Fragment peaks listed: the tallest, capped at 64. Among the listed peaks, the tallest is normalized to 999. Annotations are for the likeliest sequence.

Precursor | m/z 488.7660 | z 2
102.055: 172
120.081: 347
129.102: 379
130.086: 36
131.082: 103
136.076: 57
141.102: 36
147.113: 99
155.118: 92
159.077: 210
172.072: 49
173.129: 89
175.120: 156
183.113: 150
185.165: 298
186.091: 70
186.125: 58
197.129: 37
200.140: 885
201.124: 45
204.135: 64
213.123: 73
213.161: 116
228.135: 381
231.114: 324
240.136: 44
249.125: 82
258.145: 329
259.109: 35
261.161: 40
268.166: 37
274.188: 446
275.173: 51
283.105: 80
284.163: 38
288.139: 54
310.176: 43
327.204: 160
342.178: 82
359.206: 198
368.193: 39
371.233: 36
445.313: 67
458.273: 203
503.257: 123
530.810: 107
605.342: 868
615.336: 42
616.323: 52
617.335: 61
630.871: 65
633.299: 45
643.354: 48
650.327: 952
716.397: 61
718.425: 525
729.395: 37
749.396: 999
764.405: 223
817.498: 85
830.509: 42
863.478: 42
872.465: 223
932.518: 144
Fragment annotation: 175.120 y1, 274.188 y2, 503.257 y4, 650.327 y5, 749.396 y6, 228.135 b2, 327.204 b3, 633.299 y5-17, 310.176 b3-17, 200.140 a2, 185.165 LV-28 internal, 213.161 LV internal, 120.081 imm F
Top hit: NLVFNDVR
Assignment confidence: 0.99
Molecular formula: C43H69N13O13 | Precursor neutral mass: 975.517 Da | Order taken from the database: N1-L2, N5-D6

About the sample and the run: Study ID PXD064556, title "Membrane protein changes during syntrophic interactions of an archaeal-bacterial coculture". Species listed for the study: Nitratidesulfovibrio vulgaris str. Hildenborough and Methanococcus maripaludis S2. Sample details: treatment: monoculture; material: whole cells; medium: CCMA medium, anaerobic, 37 °C; time: stationary phase. The proteins had been digested by trypsin. These are HCD spectra acquired on Orbitrap Exploris 480.